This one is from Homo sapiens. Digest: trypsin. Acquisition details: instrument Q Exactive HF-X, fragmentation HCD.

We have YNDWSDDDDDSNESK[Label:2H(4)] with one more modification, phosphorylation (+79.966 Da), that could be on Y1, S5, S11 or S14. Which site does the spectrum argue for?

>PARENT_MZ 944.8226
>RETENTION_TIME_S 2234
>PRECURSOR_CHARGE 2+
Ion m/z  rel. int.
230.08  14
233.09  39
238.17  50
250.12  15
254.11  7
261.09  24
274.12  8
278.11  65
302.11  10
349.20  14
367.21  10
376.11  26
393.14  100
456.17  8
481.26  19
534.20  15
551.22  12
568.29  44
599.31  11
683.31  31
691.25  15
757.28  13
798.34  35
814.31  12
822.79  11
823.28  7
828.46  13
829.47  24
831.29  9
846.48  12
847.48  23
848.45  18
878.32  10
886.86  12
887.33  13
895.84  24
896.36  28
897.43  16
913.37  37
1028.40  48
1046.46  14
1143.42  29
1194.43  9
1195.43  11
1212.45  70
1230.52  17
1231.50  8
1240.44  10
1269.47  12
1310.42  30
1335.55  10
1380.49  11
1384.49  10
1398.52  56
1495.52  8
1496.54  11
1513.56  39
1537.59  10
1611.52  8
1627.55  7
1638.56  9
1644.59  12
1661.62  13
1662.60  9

Assigned site S5: YNDWS[Phospho]DDDDDSNESK[Label:2H(4)]. Take b2 at 278.11, b3 at 393.14 and y11 at 1310.42: this evidence fits S5 and not Y1. Compatible with y5 at 568.29, y8 at 913.37 and y9 at 1028.40: S5. Not compatible: S11. Putting the modification on S5 matches y2 at 238.17, y5 at 568.29 and y9 at 1028.40; putting it on S14 does not.

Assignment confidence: firm
Identified fragments: 238.17 y2, 367.21 y3, 481.26 y4, 568.29 y5, 683.31 y6, 798.34 y7, 913.37 y8, 1028.40 y9, 1143.42 y10, 1310.42 y11, 1611.52 y13, 278.11 b2, 393.14 b3, 349.20 y3-18, 1212.45 y11-98, 1398.52 y12-98, 1513.56 y13-98, 757.28 y13-98^2, 814.31 y14-98^2, 261.09 b2-17, 376.11 b3-17, 250.12 a2, 895.84 parent-98^2, 230.08 int(ND), 274.12 int(DW-28), 302.11 int(DW)